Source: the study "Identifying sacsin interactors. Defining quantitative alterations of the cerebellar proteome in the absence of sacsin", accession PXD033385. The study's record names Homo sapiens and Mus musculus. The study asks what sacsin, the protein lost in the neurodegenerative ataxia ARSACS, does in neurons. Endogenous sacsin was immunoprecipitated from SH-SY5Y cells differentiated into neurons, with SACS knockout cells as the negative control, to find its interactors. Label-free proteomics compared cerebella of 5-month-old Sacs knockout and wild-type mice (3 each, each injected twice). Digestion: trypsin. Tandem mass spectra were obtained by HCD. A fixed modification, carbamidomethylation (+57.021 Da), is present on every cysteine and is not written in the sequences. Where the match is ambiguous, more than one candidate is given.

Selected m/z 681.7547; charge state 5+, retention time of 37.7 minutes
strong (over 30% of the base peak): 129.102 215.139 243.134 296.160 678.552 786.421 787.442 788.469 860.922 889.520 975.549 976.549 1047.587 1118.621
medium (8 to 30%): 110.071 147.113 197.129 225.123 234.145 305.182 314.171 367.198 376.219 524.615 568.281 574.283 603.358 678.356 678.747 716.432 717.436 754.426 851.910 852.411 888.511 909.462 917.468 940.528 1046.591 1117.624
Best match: LRHLCTNTWVHSTNIPIDKEEEKPVM(+15.99)LK - toss-up
Precursor neutral mass: 3403.737 Da
Fragment assignments: 110.071 imm H, 129.102 y1-H2O+, 147.113 y1+, 524.615 y13+++, 574.283 b14+++, 603.358 y5+, 678.356 parent-NH3^5, 678.552 parent-NH3^5 13C, 678.747 parent-NH3^5 13C2, 754.426 y13-CH4SO++, 786.421 y13++, 851.910 b14-H2O++, 852.411 b14-NH3++, 860.922 b14++, 917.468 b15++
Probable second peptide in the scan: EIAASTAQLVAASK/2 at m/z 680.38, with 234.145 y2+, 243.134 b2+, 305.182 y3+, 314.171 b3+, 376.219 y4+, 716.432 y7+, 888.511 y9+, 975.549 y10+, 1046.591 y11+, 1117.624 y12+